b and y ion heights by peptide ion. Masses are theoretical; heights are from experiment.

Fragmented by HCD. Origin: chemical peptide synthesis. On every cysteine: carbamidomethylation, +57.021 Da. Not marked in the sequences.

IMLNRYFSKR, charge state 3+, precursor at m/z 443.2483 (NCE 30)
175.119(20.00) (y1),
245.132(5.00) (b2),
390.246(2.00) (y3),
428.743(1.00) (y6^2),
485.764(11.00) (y7^2),
537.314(2.00) (y4),
542.307(93.99) (y8^2),
607.827(100.00) (y9^2),
700.378(2.00) (y5)

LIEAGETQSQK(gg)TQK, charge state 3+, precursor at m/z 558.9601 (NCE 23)
147.113(1.00) (y1),
227.175(23.00) (b2),
356.218(4.00) (b3),
376.219(2.00) (y3),
417.227(1.00) (y6^2),
427.255(2.00) (b4),
531.781(3.00) (y8^2),
596.302(1.00) (y9^2),
618.357(2.00) (y4),
624.813(13.00) (y10^2),
660.331(18.99) (y11^2),
724.852(100.00) (y12^2),
746.416(1.00) (y5),
781.394(10.00) (y13^2),
833.448(4.00) (y6),
961.506(1.00) (y7),
1062.554(1.00) (y8)

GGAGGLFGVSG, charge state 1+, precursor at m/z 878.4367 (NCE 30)
163.071(18.99) (y2),
186.087(7.00) (b3),
243.109(25.00) (b4),
262.140(13.00) (y3),
300.130(66.02) (b5),
319.161(8.00) (y4),
413.214(100.00) (b6),
466.230(45.00) (y5),
560.283(43.99) (b7),
617.304(40.99) (b8),
716.373(37.99) (b9),
803.405(11.00) (b10)

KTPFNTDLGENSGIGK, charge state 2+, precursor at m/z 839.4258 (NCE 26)
204.134(15.38) (y2),
230.150(15.38) (b2),
724.854(100.00) (y14^2),
761.379(15.38) (y8),
775.378(30.76) (y15^2),
804.389(7.69) (b7),
874.463(15.38) (y9),
1204.580(15.38) (y12),
1448.702(23.07) (y14)

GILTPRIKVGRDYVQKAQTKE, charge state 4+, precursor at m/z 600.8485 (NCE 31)
148.060(100.00) (y1),
276.155(18.18) (y2),
377.203(9.09) (y3),
440.292(27.27) (b8^2),
550.637(18.18) (y14^3),
566.333(18.18) (b15^3),
576.299(27.27) (y5),
609.032(18.18) (b16^3),
632.711(9.09) (b17^3),
653.901(18.18) (b12^2),
675.397(9.09) (b18^3),
704.394(18.18) (y6),
709.080(18.18) (b19^3),
711.870(18.18) (y12^2),
751.482(36.35) (b7),
751.778(27.27) (b20^3),
761.405(45.46) (y13^2),
784.967(9.09) (b14^2),
825.452(63.62) (y14^2),
848.996(9.09) (b15^2),
881.994(9.09) (y15^2)

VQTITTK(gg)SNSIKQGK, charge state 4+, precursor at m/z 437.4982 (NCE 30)
147.113(11.00) (y1),
204.134(17.00) (y2),
228.134(31.01) (b2),
329.182(13.00) (b3),
330.706(3.00) (y6^2),
332.193(16.00) (y3),
387.727(4.00) (y7^2),
402.226(7.00) (y10^3),
431.243(32.01) (y8^2),
435.909(8.00) (y11^3),
460.288(28.00) (y4),
487.269(3.00) (b8^2),
507.286(5.00) (y13^3),
515.286(3.00) (b13^3),
544.291(35.01) (b9^2),
552.312(39.99) (y9^2),
573.372(10.00) (y5),
602.836(40.99) (y10^2),
644.361(16.00) (b6),
653.360(100.00) (y11^2),
660.404(18.01) (y6),
709.902(11.00) (y12^2),
774.447(10.00) (y7),
861.479(28.00) (y8),
1103.617(3.00) (y9)

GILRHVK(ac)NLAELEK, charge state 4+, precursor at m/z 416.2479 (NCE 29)
147.113(12.00) (y1),
171.113(2.00) (b2),
276.155(9.00) (y2),
284.197(2.00) (b3),
389.239(8.00) (y3),
423.769(20.00) (b7^2),
480.791(100.00) (b8^2),
518.282(24.00) (y4),
537.333(22.00) (b9^2),
572.851(3.00) (b10^2),
577.357(6.00) (b5),
589.319(4.00) (y5),
676.425(7.00) (b6),
846.531(2.00) (b7),
960.574(3.00) (b8)